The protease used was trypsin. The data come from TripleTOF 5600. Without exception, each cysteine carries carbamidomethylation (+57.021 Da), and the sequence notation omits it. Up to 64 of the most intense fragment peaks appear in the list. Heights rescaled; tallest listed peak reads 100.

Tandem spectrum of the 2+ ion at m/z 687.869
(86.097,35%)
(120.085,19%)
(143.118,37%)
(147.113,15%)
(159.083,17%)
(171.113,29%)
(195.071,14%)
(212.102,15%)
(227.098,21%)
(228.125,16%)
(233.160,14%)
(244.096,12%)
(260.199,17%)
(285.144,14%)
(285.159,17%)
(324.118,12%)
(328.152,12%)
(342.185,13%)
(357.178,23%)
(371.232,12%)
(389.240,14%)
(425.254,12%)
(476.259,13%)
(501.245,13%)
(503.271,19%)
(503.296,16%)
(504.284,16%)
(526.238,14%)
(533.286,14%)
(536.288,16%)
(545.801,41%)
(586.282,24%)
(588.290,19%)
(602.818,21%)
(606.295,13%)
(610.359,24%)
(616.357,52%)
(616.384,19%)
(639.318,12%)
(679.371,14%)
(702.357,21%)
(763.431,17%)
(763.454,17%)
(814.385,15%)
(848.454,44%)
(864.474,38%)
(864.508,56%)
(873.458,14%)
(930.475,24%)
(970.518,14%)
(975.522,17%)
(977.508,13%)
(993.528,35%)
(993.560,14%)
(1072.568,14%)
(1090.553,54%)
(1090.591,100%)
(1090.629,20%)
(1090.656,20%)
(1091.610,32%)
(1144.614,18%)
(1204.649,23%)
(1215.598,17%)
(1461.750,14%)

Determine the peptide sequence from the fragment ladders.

Precursor m/z 687.869 at 2+ works out to 1373.723 Da neutral mass.

y series, reading in from the C-terminus, initial value water plus a proton (19.018):
y1 147.113: +128.095 = K
y2 260.199: +113.086 = L/I
y3 389.240: +129.041 = E
y5 616.357: +227.117 = a mass that would fit L/I + N, or Q + V
y6 763.431: +147.074 = F
y7 864.474: +101.043 = T
y8 993.528: +129.054 = E
y9 1090.591: +97.063 = P
Intact peptide (MH+) less the final y ion: 284.14 = a mass that would fit F + H, or Q + R

From the N-terminus, the b series, with one proton (1.007) as its origin:
b2 171.113: +170.106 = a mass that would fit A + V, or G + L/I
b3 285.159: +114.046 = N

Partial sequence: <170.106>NPETF<227.117>ELK. Any L could be I.

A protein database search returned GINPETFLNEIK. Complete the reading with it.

170.106: GI, 170.106 by calculation
227.117: LN, 227.127 by calculation
Calculated mass 1373.719 Da; observed 1373.723 Da.

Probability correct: 99%
Interpreted peaks:
  147.113 y1
  260.199 y2
  389.240 y3
  616.357 y5
  763.431 y6
  864.474 y7
  993.528 y8
  1090.591 y9
  545.801 y9^2
  602.818 y10^2
  171.113 b2
  285.159 b3
  371.232 y3-H2O
  975.522 y8-H2O
  1072.568 y9-H2O
  143.118 a2
  328.152 int. PET
  357.178 int. LNE
  86.097 imm L/I